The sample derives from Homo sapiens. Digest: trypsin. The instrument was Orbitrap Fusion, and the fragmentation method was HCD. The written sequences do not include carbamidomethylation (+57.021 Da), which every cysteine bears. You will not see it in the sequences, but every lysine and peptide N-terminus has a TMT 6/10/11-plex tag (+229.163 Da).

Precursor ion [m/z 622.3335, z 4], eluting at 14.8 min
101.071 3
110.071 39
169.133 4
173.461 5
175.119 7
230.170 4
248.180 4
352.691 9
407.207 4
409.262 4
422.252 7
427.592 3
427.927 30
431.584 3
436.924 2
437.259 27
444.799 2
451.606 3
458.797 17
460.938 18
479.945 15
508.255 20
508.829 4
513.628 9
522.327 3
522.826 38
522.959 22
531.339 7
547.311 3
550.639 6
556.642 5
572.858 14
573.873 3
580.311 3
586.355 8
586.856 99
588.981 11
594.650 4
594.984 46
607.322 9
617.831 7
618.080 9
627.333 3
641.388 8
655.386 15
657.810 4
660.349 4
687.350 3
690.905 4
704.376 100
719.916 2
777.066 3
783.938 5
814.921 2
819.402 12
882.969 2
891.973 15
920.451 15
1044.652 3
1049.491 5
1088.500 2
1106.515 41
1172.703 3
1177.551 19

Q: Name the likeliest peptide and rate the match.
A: EKTVQQHAGETDPVTTMR, 98%

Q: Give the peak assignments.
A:
m/z 704.376: y(6)
m/z 586.856: b(6)²⁺
m/z 594.984: b(12)³⁺
m/z 1106.515: y(10)
m/z 110.071: imm. H
m/z 522.826: b(5)²⁺
m/z 437.259: b(7)³⁺
m/z 522.959: b(10)³⁺
m/z 508.255: y(4)
m/z 1177.551: y(11)
m/z 460.938: b(8)³⁺
m/z 458.797: b(4)²⁺
m/z 891.973: b(12)²⁺
m/z 920.451: y(8)
m/z 479.945: b(9)³⁺
m/z 655.386: b(7)²⁺
m/z 819.402: y(7)
m/z 352.691: y(6)²⁺
m/z 607.322: y(5)
m/z 618.080: prec-NH3⁴⁺
m/z 617.831: prec-H2O⁴⁺
m/z 175.119: y(1)
m/z 556.642: b(11)³⁺
m/z 1049.491: y(9)
m/z 783.938: b(10)²⁺
m/z 690.905: b(8)²⁺
m/z 409.262: b(3)²⁺
m/z 230.170: tag ion
m/z 657.810: y(12)²⁺
m/z 407.207: y(3)
m/z 1044.652: b(5)
m/z 101.071: imm. Q
m/z 1172.703: b(6)
m/z 687.350: y(6)-NH3
m/z 627.333: b(13)³⁺
m/z 1088.500: y(10)-H2O
m/z 882.969: b(12)-H2O²⁺